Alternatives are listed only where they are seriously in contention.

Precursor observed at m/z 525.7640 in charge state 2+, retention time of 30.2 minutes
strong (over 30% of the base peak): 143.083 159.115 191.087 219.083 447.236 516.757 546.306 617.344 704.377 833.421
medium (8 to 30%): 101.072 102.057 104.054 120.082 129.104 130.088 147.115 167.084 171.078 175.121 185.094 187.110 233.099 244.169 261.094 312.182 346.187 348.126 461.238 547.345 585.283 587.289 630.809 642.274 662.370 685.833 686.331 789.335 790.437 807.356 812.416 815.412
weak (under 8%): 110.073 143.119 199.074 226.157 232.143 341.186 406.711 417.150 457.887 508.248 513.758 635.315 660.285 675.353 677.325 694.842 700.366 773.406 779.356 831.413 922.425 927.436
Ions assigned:
147.115 y1 +K
244.169 y2 +P
547.345 y4 +RF
662.370 y5 +D
790.437 y6 +Q
461.238 y7 2+ +M
261.094 b2 +EM
660.285 b5 +QDR
807.356 b6 +F
129.104 y1-H2O
130.088 y1-NH3
226.157 y2-H2O
773.406 y6-NH3
642.274 b5-H2O
102.057 a1
233.099 a2
779.356 a6
516.757 precursor-H2O 2+
101.072 immonium Q
104.054 immonium M
120.082 immonium F
Proposed sequence: EMQDRFPK
Estimated probability: 99%
Molecular formula: C45H71N13O14S
Calculated mass: 1049.4964 Da
Precursor error: +16.2 ppm
Cleavages seen: 7 of 7
Observed mass: 1049.513 Da
Order not shown by the fragments: none
Likely co-fragmented peptide: SMESAVTNGR, charge 2, m/z 526.25; its peaks: y1 175.121, b2 219.083, y2 232.143, y3 346.187, b3 348.126, y4 447.236, y5 546.306, y6 617.344, y7 704.377, y8 833.421

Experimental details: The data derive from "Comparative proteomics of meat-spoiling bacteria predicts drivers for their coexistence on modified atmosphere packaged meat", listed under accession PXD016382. Recorded for this sample: material: bacterial cells; medium: meat simulation medium; time: exponential growth phase. The peptides result from digestion with trypsin. The instrument in this experiment was Q Exactive HF-X; ions were fragmented by HCD.